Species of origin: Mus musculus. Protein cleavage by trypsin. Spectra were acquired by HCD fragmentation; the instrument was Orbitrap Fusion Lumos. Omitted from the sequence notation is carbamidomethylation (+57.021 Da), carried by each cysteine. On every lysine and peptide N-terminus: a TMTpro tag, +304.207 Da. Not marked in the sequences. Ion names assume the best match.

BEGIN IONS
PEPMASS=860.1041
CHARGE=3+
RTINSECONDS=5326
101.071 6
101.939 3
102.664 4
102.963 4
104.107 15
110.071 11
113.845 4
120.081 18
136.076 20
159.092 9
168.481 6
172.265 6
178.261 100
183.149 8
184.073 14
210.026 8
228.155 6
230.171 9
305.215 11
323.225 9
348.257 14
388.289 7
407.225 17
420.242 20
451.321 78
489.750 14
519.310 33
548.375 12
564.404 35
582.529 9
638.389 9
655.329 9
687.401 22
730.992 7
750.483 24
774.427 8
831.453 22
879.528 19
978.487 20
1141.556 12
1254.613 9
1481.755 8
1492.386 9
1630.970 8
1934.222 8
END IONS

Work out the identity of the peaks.
451.321 -> y(1) +K, 564.404 -> y(2) +L, 750.483 -> y(3) +W, 879.528 -> y(4) +E, 420.242 -> b(1) +D, 519.310 -> b(2) +V, 687.401 -> b(4) +PA, 774.427 -> b(5) +S, 831.453 -> b(6) +G, 978.487 -> b(7) +M(ox), 1141.556 -> b(8) +Y, 120.081 -> imm F, 136.076 -> imm Y, 159.092 -> imm W, 305.215 -> tag ion

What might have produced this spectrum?
DVPASGM(ox)YFM(ox)TYEWLK, probability 0.99